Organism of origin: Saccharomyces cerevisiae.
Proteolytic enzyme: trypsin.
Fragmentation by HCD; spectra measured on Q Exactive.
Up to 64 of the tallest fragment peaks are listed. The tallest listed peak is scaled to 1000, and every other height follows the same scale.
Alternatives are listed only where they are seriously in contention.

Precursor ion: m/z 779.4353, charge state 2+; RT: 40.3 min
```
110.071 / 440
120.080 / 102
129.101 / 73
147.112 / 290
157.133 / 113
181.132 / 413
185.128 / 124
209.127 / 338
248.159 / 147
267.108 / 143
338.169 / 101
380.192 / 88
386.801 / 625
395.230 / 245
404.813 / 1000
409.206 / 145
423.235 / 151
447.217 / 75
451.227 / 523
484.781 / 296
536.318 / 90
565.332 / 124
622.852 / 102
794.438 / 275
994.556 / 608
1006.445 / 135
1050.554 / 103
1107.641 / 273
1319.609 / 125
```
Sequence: ALEHITVTQGIFTK, almost certain, 99%
Elemental formula: C71H116N18O21; Calculated monoisotopic mass: 1556.8562 Da; Share of listed intensity explained: 54%; Cleavages seen: 10 of 13; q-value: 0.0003; From protein: Clustered mitochondria protein 1 (CLU1, Q03690); Protein positions: 1167-1180; Neutral mass: 1556.856 Da
Peak labels: {"y1 +K": 147.112, "y2 +T": 248.159, "y3 +F": 395.230, "y5 +GI": 565.332, "y7 +TQ": 794.438, "y9 +TV": 994.556, "y10 +I": 1107.641, "y11++ +H": 622.852, "b2 +AL": 185.128, "b4 +EH": 451.227, "b10": 1050.554, "y1-H2O": 129.101, "a2": 157.133, "a4": 423.235, "internal EH": 267.108, "internal LEH": 380.192, "imm H": 110.071, "imm F": 120.080}